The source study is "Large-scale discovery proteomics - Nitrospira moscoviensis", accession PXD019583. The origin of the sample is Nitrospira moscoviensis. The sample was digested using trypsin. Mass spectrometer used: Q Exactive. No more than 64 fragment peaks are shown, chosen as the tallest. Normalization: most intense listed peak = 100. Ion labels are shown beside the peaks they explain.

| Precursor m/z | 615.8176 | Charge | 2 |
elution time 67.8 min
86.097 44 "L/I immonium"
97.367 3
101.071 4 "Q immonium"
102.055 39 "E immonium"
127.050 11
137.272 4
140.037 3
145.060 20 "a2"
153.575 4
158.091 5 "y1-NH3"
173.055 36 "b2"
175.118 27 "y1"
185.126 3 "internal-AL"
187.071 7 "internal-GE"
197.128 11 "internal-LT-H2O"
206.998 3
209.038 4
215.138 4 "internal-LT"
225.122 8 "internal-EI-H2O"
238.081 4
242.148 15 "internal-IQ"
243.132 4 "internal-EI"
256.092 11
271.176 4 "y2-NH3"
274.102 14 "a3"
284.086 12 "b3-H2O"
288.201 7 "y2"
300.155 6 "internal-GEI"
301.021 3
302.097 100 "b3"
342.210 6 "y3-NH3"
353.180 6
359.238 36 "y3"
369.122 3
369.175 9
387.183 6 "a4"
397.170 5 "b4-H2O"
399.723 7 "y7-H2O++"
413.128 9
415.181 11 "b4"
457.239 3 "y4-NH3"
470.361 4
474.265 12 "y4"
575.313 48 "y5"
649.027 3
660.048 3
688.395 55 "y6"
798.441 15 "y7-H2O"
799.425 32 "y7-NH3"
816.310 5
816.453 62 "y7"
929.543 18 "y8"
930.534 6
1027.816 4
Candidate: N[Deamidated]GEIQLTDALR - secure
PTMs: deamidation on N1
Monoisotopic mass: 1229.6252 Da
Intensity explained: 87%
Cleavages seen: 9 of 10
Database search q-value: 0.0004
From protein: UTP--glucose-1-phosphate uridylyltransferase (galU, A0A0K2GG59)
Order not fixed by the main ion series: N1-G2